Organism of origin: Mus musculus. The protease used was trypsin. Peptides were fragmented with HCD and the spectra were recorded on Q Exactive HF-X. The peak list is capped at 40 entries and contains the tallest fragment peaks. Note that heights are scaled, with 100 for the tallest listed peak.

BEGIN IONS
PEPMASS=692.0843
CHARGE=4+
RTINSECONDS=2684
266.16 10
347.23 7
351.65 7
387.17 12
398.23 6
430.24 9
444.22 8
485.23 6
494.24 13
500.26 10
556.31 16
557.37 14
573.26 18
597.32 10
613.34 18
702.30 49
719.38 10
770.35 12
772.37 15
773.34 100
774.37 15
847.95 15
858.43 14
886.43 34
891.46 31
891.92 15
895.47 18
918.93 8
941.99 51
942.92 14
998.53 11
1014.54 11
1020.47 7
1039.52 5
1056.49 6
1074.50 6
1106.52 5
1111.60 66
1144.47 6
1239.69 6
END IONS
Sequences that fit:
1. RASQGLISAVENSESDSSEAKEEVSR [60%]
2. another sequence or form [40%]
Annotated peaks:
mz,ion
770.35,y14²⁺
1020.47,y19²⁺
500.26,b5
613.34,b6
398.23,b8-H2O²⁺
Looks chimeric with: RSEAEEAITSFNGHKPPGSSEPITVK, 4+, precursor 692.85. Ions: y3 347.23, b4 444.22, y5 557.37, b5 573.26, b6 702.30, b7 773.34, b8 886.43, y10 1014.54, b10 1074.50, y11 1111.60, y12 1239.69